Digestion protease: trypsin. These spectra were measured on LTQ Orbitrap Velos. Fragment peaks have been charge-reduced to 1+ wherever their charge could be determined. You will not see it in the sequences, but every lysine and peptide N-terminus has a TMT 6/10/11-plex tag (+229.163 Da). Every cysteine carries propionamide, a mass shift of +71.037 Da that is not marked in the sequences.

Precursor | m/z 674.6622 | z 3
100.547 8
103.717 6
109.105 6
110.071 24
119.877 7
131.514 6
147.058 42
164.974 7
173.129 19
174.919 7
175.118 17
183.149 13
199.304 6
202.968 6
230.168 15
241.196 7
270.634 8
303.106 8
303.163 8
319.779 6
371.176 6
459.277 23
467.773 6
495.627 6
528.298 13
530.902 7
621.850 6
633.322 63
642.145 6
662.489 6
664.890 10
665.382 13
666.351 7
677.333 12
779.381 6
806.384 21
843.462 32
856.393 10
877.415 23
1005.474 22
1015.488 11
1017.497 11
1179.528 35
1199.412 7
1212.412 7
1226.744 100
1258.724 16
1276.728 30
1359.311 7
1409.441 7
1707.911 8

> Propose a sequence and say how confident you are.
ASACPLCQAELNMGSR [near certain, 99%]

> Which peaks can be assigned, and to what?
y1 = 175.118, cleaved tag = 230.168, b3 = 459.277, b4 = 633.322, y6 = 677.333, y7 = 806.384, b6 = 843.462, y8 = 877.415, y9 = 1005.474, b7 = 1017.497, y10 = 1179.528

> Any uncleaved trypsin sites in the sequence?
No site was missed.

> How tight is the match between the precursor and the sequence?
The deviation from the calculated m/z of 674.6638 is -2.4 ppm.

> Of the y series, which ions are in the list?
y1, y6, y7, y8, y9 and y10.